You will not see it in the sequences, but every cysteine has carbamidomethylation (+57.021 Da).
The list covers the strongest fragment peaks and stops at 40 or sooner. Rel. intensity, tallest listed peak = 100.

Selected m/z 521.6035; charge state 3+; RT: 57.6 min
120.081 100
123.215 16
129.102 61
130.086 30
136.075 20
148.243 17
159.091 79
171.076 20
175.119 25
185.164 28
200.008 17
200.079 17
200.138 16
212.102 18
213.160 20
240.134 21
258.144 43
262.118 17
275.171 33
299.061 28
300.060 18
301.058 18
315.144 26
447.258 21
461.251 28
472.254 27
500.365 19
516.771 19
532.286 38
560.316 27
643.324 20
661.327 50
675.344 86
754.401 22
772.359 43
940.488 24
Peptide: KVFNADVQEAWQK (99%)
PTMs: none | Molecular formula: C71H107N19O21 | Monoisotopic mass: 1561.7889 Da | Error: -0.1 ppm | Matched intensity: 64% | Cleavages seen: 6 of 12 | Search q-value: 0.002 | Protein match: Ba1 globin, like (HBE1, A0A671UM87) | Position in protein: 122-134 | Observed mass: 1561.789 Da | Residues whose order the peaks leave open: K1-A5, V7-Q8, Q12-K13
Labelled peaks:
| m/z | ion |
|---|---|
| 275.17 | y_2 |
| 461.25 | y_3 |
| 532.29 | y_4 |
| 661.33 | y_5 |
| 560.32 | b_5 |
| 675.34 | b_6 |
| 129.10 | y_1-H2O |
| 130.09 | y_1-NH3 |
| 258.14 | y_2-NH3 |
| 643.32 | y_5-H2O |
| 772.36 | y_6-NH3 |
| 472.25 | b_4-NH3 |
| 262.12 | int. FN |
| 315.14 | int. WQ |
| 120.08 | immonium F |
| 159.09 | immonium W |

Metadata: Sample from Sparus aurata. Sample conditions: material: liver; trial: overcrowding; time: 54 days. The digest was prepared with trypsin. Recorded on Q Exactive.